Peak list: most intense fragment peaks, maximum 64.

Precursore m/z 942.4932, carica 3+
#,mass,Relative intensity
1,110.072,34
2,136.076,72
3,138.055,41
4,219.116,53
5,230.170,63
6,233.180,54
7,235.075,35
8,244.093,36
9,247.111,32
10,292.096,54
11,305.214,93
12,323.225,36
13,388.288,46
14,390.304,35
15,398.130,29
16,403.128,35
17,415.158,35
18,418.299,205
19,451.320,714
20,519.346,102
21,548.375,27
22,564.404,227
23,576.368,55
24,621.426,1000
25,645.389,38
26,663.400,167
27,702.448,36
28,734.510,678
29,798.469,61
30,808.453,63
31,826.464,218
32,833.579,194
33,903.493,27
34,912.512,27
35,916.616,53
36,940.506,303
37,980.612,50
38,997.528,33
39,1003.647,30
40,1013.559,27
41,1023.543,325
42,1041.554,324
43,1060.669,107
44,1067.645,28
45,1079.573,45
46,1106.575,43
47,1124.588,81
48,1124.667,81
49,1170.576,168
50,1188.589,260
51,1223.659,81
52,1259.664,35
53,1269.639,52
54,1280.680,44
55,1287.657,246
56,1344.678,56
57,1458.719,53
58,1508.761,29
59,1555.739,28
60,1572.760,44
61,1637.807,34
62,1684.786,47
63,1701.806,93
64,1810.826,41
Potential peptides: {"[TMTpro]-LTGSYNTM[Oxidation]VGNNEGSM[Oxidation]VLGLK[TMTpro]": "99%"}
Calculated mass: 2824.4596 Da | Explained intensity: 92% | Bond coverage: 20 of 20 | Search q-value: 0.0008 | Source protein: Sorting and assembly machinery component 50 homolog (SAMM50, A0A9F2KV54) | Residues: 128-148 | Observed mass: 2824.458 Da
Annotated peaks: 136.076 -> immonium Y | 219.116 -> internal M[Oxidation]V-CO | 235.075 -> internal SM[Oxidation] | 244.093 -> internal NE | 247.111 -> internal M[Oxidation]V | 292.096 -> internal GSM[Oxidation] | 305.214 -> whole tag | 390.304 -> a1+ | 415.158 -> internal GNNE | 418.299 -> b1+ | 451.320 -> y1+ | 519.346 -> b2+ | 548.375 -> a3+ | 564.404 -> y2+ | 576.368 -> b3+ | 621.426 -> y3+ | 645.389 -> b4-H2O+ | 663.400 -> b4+ | 734.510 -> y4+ | 798.469 -> a5+ | 808.453 -> b5-H2O+ | 826.464 -> b5+ | 833.579 -> y5+ | 912.512 -> a6+ | 916.616 -> y6-CH4SO+ | 940.506 -> b6+ | 980.612 -> y6+ | 1003.647 -> y7-CH4SO+ | 1013.559 -> a7+ | 1023.543 -> b7-H2O+ | 1041.554 -> b7+ | 1060.669 -> y8-CH4SO+ | 1067.645 -> y7+ | 1124.588 -> b8-CH4SO+ | 1124.667 -> y8+ | 1170.576 -> b8-H2O+ | 1188.589 -> b8+ | 1223.659 -> b9-CH4SO+ | 1259.664 -> a9+ | 1269.639 -> b9-H2O+ | 1280.680 -> b10-CH4SO+ | 1287.657 -> b9+ | 1344.678 -> b10+ | 1458.719 -> b11+ | 1508.761 -> b12-CH4SO+ | 1555.739 -> b12-NH3+ | 1572.760 -> b12+ | 1637.807 -> b13-CH4SO+ | 1684.786 -> b13-NH3+ | 1701.806 -> b13+

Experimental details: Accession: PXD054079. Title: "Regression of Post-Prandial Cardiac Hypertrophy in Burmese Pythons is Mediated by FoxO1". This sample is of Python bivittatus origin. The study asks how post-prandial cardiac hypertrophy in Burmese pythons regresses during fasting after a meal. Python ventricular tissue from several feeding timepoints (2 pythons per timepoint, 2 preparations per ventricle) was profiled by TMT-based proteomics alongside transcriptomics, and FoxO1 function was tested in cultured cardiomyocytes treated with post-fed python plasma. Experimental condition: material: heart ventricle tissue; mixed: pooled feeding timepoints (TMT multiplex). The proteins had been digested by trypsin. Instrument | Q Exactive HF-X. These are deconvoluted peaks, so an ion of higher charge, the precursor included, can appear at its 1+ m/z.